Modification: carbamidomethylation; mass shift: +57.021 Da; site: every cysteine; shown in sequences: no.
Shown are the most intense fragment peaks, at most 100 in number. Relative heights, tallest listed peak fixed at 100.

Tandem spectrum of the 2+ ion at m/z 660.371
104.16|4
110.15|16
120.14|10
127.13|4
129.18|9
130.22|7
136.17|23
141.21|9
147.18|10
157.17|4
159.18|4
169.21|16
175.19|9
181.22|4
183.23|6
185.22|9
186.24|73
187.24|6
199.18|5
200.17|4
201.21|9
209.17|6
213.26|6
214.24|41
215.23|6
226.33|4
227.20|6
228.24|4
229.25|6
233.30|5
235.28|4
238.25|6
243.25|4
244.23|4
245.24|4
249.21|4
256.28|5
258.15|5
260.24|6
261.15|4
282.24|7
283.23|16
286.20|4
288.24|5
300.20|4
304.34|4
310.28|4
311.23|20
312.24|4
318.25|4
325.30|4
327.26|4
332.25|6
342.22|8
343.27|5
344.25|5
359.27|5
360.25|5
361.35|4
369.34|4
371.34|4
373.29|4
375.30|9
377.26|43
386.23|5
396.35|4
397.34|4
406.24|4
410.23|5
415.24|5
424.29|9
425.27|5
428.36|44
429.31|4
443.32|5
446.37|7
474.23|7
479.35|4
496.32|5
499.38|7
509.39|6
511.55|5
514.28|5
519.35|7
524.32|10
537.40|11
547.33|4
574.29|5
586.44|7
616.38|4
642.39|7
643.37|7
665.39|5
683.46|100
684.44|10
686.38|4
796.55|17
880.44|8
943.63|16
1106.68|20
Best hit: NVYFIPSAPALK
Conf.: 0.99
Other contenders: nothing close
Mods: none; Intensity explained: 50%; Backbone bonds with an ion: 9 of 11; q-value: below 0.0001; Precursor neutral mass: 1318.727 Da
Explained peaks: y1 = 147.18, y2 = 260.24, y4 = 428.36, y5 = 499.38, y6 = 586.44, y7 = 683.46, y8 = 796.55, y9 = 943.63, y10 = 1106.68, b2 = 214.24, b3 = 377.26, b4 = 524.32, y1-H2O = 129.18, y2-NH3 = 243.25, b3-H2O = 359.27, b3-NH3 = 360.25, a2 = 186.24, a4 = 496.32, imm(F) = 120.14, imm(Y) = 136.17, y4+i = 429.31, y7+i = 684.44

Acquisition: organism=Salmonella phage SPN3US. Proteolytic enzyme: trypsin. The experiment used Orbitrap Fusion Lumos as its mass spectrometer. The fragment scans are low resolution (about ±0.5 m/z).